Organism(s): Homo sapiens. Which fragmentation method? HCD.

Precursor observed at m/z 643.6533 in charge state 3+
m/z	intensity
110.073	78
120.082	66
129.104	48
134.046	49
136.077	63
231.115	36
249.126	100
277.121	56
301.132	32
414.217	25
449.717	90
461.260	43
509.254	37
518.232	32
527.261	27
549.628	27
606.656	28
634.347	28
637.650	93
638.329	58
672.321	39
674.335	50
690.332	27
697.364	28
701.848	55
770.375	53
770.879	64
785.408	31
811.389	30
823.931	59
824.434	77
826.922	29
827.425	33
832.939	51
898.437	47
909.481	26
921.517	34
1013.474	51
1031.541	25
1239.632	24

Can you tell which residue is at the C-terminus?
D, that is, aspartate.

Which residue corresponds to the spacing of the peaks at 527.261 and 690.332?
The gap is 163.071, which matches tyrosine (Y), residue mass 163.063.

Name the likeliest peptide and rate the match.
EFIHYLLDSHRPVGMD
Probability: 0.99

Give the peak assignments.
134.046 [y1], 518.232 [y5], 674.335 [y6], 811.389 [y7], 898.437 [y8], 449.717 [y8++], 1239.632 [y11], 701.848 [y12++], 770.375 [y13++], 826.922 [y14++], 277.121 [b2], 527.261 [b4], 690.332 [b5], 1031.541 [b8], 832.939 [b14++], 509.254 [b4-H2O], 672.321 [b5-H2O], 785.408 [b6-H2O], 697.364 [b11-H2O++], 823.931 [b14-H2O++], 824.434 [b14-NH3++], 249.126 [a2], 637.650 [precursor-H2O+++], 301.132 [internal-HY], 414.217 [internal-IHY], 110.073 [imm. H], 120.082 [imm. F], 136.077 [imm. Y], 770.879 [y13++ 13C], 827.425 [y14++ 13C]

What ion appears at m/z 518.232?
m/z 518.232: y5, the last 5 residues (PVGMD), charge 1+.

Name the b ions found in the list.
b2, b4, b5, b8 and b14.

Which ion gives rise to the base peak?
For m/z 249.126, the assignment is a2: the first 2 residues (EF), charge 1+, minus CO.